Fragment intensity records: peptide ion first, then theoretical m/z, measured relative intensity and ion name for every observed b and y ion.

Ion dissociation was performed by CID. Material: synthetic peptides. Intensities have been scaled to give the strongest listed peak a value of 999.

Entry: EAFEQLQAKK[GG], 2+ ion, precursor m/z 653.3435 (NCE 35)
201.087  40 b2
261.156  490 y1
348.155  70 b3
351.219  10 y5++
389.251  529 y2
415.248  50 y6++
460.288  959 y3
477.198  100 b4
479.769  70 y7++
523.269  30 b9++
553.304  689 y8++
588.346  999 y4
588.822  180 y9++
605.257  180 b5
701.430  889 y5
718.341  300 b6
829.489  430 y6
846.399  190 b7
917.436  280 b8
958.532  250 y7
1045.531  190 b9
1105.600  50 y8
1176.637  10 y9

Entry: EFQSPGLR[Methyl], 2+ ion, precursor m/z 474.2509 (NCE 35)
189.135  20 y1
277.118  30 b2
302.219  10 y2
336.195  40 y6++
359.240  40 y3
405.177  30 b3
456.293  999 y4
492.209  20 b4
543.325  250 y5
671.383  60 y6

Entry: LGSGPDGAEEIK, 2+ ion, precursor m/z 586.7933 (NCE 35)
171.113  20 b2
258.145  90 b3
260.197  240 y2
315.166  70 b4
389.239  100 y3
412.219  50 b5
429.714  480 y8++
458.225  260 y9++
501.741  999 y10++
518.282  160 y4
527.246  250 b6
530.251  270 y11++
646.341  589 y6
655.305  20 b8
761.368  100 y7
784.347  50 b9
858.420  699 y8
913.390  220 b10
915.442  400 y9
1002.474  250 y10
1026.474  250 b11
1059.495  150 y11

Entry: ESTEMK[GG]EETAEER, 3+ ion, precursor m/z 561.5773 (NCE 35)
175.119  40 y1
217.082  20 b2
252.624  50 y4++
303.148  200 y5++
304.162  280 y2
367.669  60 y6++
410.679  210 b6++
432.191  320 y7++
433.204  729 y3
447.172  30 b4
475.200  20 b7++
504.241  839 y4
539.721  210 b8++
553.260  599 y8++
578.213  40 b5
590.245  70 b9++
605.289  999 y5
618.780  509 y9++
625.764  40 b10++
683.301  130 y10++
690.285  50 b11++
734.332  519 y6
777.341  10 y12++
820.351  10 b6
863.374  110 y7
949.393  20 b7

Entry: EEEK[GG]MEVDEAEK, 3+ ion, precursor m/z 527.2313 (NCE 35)
259.092  30 b2
276.155  40 y2
296.135  40 y5++
315.640  20 b4++
345.669  370 y6++
347.193  110 y3
381.160  110 b5++
388.135  10 b3
410.190  150 y7++
445.682  460 b6++
475.710  120 y8++
476.235  180 y4
495.216  430 b7++
552.729  70 b8++
591.262  809 y5
596.779  50 y9++
617.251  60 b9++
630.273  190 b4
652.769  90 b10++
661.301  70 y10++
690.330  999 y6
717.290  330 b11++
725.822  60 y11++
761.313  140 b5
819.373  260 y7
890.356  160 b6
950.414  20 y8

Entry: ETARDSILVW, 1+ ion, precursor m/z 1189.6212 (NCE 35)
458.236  90 b4
573.263  390 b5
660.295  60 b6
773.379  110 b7
886.463  350 b8
888.494  80 y7
959.531  90 y8
985.531  999 b9
1060.579  569 y9

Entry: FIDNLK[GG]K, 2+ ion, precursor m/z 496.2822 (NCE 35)
147.113  30 y1
261.160  450 b2
366.206  60 y5++
376.187  120 b3
389.251  410 y2
422.748  70 y6++
490.230  120 b4
502.335  20 y3
603.314  210 b5
616.378  330 y4
731.405  999 y5
844.489  110 y6
845.452  90 b6

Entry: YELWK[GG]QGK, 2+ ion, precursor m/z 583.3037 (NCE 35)
204.134  50 y2
293.113  789 b2
332.193  140 y3
380.709  30 y5++
406.197  240 b3
437.251  440 y6++
501.772  40 y7++
574.331  739 y4
592.277  90 b4
760.410  799 y5
834.414  140 b5
873.494  999 y6
962.473  90 b6
1002.537  40 y7
1019.495  60 b7

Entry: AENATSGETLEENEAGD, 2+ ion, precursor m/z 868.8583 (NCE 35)
262.103  70 y3
315.130  90 b3
386.167  50 b4
391.146  80 y4
487.215  230 b5
505.189  240 y5
574.247  30 b6
631.268  30 b7
634.231  450 y6
760.311  150 b8
763.274  999 y7
861.358  40 b9
876.358  80 y8
974.443  699 b10
977.406  220 y9
1103.485  500 b11
1106.448  50 y10
1163.470  90 y11
1232.528  380 b12
1250.502  340 y12
1346.571  140 b13
1351.550  20 y13
1475.613  200 b14
1546.650  40 b15